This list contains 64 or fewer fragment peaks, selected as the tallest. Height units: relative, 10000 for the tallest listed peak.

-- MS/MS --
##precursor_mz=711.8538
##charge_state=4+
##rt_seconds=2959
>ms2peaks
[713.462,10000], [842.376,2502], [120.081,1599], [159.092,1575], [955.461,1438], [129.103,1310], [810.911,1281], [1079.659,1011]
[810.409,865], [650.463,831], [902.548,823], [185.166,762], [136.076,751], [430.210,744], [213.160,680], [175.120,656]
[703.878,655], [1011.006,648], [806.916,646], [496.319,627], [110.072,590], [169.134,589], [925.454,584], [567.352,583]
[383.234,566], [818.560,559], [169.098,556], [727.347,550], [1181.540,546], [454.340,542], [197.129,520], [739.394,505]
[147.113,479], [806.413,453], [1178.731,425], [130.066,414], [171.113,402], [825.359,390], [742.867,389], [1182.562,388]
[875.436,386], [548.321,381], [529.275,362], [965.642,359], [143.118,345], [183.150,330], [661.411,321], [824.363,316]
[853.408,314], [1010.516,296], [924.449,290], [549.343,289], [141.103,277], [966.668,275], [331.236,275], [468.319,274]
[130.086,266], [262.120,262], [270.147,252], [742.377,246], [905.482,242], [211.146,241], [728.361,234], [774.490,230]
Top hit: DAVTHLTDAQEWAGGGSM[Oxidation]VGAILGSTKR
Chance of being right: 90%
Modified residues: oxidation on M18
Chemical formula: C120H194N36O42S
Mass error: -0.4 ppm
Intensity explained: 15%
Bonds covered: 10 of 27
Matched peaks: 159.092: immonium W | 902.548: y9 | 175.120: y1 | 703.878: y15(2+) | 110.072: immonium H | 1181.540: b11 | 739.394: y16(2+) | 548.321: y5 | 661.411: y6 | 853.408: b8 | 924.449: b9 | 774.490: y7

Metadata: Digestion of the proteins employed trypsin. Fragment ions were generated by HCD.